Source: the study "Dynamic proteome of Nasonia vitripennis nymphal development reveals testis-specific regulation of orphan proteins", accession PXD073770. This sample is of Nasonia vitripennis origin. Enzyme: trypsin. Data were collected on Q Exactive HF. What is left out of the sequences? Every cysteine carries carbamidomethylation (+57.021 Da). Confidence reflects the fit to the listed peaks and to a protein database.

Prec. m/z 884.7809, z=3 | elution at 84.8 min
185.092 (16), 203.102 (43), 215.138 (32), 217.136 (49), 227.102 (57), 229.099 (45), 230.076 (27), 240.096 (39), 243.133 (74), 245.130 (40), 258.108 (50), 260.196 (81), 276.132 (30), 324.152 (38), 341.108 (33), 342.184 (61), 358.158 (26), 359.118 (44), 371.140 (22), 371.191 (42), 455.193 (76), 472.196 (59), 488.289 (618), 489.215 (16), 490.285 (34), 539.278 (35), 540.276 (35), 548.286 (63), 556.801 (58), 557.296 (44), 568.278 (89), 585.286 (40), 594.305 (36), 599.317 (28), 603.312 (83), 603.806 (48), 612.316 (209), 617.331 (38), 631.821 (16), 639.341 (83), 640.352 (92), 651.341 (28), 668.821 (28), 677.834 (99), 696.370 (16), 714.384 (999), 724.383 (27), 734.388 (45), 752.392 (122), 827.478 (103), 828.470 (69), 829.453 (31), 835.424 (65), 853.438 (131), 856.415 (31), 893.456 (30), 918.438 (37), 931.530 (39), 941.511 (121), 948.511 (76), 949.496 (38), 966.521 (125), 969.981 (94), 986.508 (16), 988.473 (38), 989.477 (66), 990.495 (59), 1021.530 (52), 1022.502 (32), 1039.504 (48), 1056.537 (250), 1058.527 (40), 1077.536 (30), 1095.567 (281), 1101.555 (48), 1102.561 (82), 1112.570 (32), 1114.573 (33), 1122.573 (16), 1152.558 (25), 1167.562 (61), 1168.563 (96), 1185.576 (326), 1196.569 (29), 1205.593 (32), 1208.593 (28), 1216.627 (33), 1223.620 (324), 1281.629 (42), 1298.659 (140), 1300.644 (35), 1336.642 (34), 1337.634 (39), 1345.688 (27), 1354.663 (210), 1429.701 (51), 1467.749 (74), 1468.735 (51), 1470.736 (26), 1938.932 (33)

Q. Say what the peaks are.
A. 260.196 [y2 +LK], 488.289 [y4 +PM], 617.331 [y5 +E], 714.384 [y6 +P], 941.511 [y8 +NL], 1056.537 [y9 +D], 1185.576 [y10 +E], 1298.659 [y11 +L], 1429.701 [y12 +M], 203.102 [b2 +TT], 752.392 [b7], 853.438 [b8 +T], 966.521 [b9 +L], 1095.567 [b10 +E], 548.286 [b10^2], 1223.620 [b11 +Q], 612.316 [b11^2], 1354.663 [b12 +M], 677.834 [b12^2], 1467.749 [b13 +L], 856.415 [b15^2 +ED], 1938.932 [b17 +NL], 969.981 [b17^2], 599.317 [y5-H2O], 696.370 [y6-H2O], 1039.504 [y9-NH3], 1167.562 [y10-H2O], 1168.563 [y10-NH3], 1281.629 [y11-NH3], 185.092 [b2-H2O], 835.424 [b8-H2O], 948.511 [b9-H2O], 539.278 [b10-H2O^2], 603.312 [b11-H2O^2], 603.806 [b11-NH3^2], 1336.642 [b12-H2O], 1337.634 [b12-NH3], 215.138 [internal LT], 217.136 [internal ML-CO], 227.102 [internal PE], 229.099 [internal PM], 230.076 [internal DN], 240.096 [internal EQ-H2O], 243.133 [internal LE], 245.130 [internal ML], 258.108 [internal EQ], 324.152 [internal PEP], 341.108 [internal EDN-H2O], 342.184 [internal PML], 358.158 [internal LED], 359.118 [internal EDN], 371.191 [internal LEQ], 455.193 [internal PEPM], 568.278 [internal PEPML]

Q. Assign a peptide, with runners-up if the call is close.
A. TTGLEHLTLEQMLEDNLPEPMLK (confidence 0.99)

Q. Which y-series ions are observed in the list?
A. y2, y4, y5, y6, y8, y9, y10, y11 and y12.

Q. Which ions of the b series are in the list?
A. b2, b7, b8, b9, b10, b11, b12, b13, b15 and b17.

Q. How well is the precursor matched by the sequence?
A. Theoretical m/z = 884.7802, thus error = +0.8 ppm.